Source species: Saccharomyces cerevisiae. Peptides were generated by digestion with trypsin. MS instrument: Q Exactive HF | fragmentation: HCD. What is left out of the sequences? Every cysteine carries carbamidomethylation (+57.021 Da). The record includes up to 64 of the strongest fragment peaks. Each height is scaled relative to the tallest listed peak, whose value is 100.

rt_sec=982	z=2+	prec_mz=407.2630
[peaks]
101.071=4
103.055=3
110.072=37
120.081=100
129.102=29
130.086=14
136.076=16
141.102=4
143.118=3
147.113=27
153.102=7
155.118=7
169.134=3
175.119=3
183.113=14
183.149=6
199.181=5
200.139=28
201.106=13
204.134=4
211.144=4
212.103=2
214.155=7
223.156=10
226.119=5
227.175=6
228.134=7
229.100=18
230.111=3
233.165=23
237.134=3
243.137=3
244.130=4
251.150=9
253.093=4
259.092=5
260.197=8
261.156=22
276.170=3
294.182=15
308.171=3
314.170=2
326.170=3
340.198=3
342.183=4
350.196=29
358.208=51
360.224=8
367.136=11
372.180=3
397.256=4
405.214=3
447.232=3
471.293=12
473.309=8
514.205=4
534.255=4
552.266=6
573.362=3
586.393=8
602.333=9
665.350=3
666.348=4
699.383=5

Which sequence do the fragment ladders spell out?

Precursor at m/z 407.2630 and 2+, hence neutral mass 812.511 Da.

From a start of water plus a proton (19.018), the y ions read from the C-terminal end:
y1 147.113: +128.095 = K
y2 261.156: +114.043 = N
y3 360.224: +99.068 = V
y4 473.309: +113.085 = L/I
y5 586.393: +113.084 = L/I
Delta (MH+ - last y): 227.13 = a mass that would fit A + R, or L/I + N, or Q + V

What the steps support is (227.13 Da)LLVNK; they leave the rest open. Mass does not tell L from I, so L stands for either.

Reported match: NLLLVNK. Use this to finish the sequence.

Gap 227.13 -> NL (227.127)
Total: 812.512 Da calculated, 812.511 Da from the precursor.

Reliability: very high
What each peak is: y(1)-H2O at 129.10, a(2) at 200.14, y(1) at 147.11, y(2) at 261.16, y(1)-NH3 at 130.09, y(4) at 473.31, y(5) at 586.39, y(3) at 360.22, b(2) at 228.13, y(2)-NH3 at 244.13